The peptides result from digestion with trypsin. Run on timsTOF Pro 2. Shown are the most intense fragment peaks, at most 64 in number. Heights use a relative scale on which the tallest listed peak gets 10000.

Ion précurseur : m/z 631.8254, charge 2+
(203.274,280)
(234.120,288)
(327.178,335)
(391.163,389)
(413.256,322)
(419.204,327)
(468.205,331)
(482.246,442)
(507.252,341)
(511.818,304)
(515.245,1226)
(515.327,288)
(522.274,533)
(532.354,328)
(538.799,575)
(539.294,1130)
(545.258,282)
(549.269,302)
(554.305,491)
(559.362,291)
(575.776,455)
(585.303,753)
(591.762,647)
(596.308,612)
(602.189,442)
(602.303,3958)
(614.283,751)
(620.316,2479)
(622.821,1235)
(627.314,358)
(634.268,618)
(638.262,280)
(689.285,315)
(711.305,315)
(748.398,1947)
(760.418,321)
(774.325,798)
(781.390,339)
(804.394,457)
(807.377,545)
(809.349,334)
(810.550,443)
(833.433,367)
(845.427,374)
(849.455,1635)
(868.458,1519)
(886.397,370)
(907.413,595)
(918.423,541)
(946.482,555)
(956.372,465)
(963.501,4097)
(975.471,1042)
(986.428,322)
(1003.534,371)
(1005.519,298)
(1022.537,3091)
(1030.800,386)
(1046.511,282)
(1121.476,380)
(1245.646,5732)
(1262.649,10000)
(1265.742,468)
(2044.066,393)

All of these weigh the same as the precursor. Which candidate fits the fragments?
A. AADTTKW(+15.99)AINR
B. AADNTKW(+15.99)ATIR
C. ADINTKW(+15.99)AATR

Result: C, ADINTKW(+15.99)AATR. Matching b and y ions: 1 for A, 2 for B and 9 for C.

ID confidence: 0.90
Ion assignments: 1262.649 (precursor), 963.501 (y8), 602.303 (y5-H2O), 620.316 (y5), 748.398 (y6), 849.455 (y7), 622.821 (precursor-H2O(2+)), 515.245 (b5), 596.308 (y10(2+)), 538.799 (y9(2+)), 946.482 (y8-NH3), 482.246 (y8(2+)), 845.427 (b7)